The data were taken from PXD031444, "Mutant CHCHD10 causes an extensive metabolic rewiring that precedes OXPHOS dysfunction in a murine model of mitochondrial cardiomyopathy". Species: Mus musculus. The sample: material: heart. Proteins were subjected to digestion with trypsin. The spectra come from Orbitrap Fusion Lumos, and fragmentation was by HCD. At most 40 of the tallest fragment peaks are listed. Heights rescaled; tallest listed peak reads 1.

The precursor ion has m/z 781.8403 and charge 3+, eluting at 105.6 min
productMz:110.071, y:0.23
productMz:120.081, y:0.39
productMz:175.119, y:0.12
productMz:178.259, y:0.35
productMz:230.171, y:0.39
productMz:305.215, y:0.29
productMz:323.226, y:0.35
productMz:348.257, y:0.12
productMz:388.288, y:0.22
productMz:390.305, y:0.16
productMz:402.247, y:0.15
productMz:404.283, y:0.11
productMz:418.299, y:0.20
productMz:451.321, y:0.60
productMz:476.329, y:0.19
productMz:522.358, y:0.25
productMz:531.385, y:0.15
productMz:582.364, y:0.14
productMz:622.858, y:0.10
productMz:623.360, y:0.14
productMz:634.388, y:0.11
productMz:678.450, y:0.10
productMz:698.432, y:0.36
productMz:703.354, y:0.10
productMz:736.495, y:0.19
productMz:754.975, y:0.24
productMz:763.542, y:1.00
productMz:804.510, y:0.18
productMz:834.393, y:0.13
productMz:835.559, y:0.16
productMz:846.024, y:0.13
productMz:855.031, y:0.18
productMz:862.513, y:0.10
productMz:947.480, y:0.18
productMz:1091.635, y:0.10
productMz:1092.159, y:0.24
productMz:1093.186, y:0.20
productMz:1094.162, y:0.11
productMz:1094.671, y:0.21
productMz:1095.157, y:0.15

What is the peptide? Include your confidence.
- (tmtpro)-MVVK(tmtpro)LSEIVTLAK(tmtpro) (prob. 0.90)

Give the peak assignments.
y1 451.321
b7^2 698.432
whole tag 305.215
y2 522.358
b8^2 754.975
y4 736.495
b9^2 804.510
b10^2 855.031
y5 835.559
b10-H2O^2 846.024
b3 634.388

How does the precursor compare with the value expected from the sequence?
Compared with the calculated m/z (781.8337), the error amounts to +8.4 ppm.

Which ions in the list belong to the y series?
y1, y2, y4 and y5.

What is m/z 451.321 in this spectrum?
Peak at m/z 451.321, assigned y1: the last residue (K), charge 1+.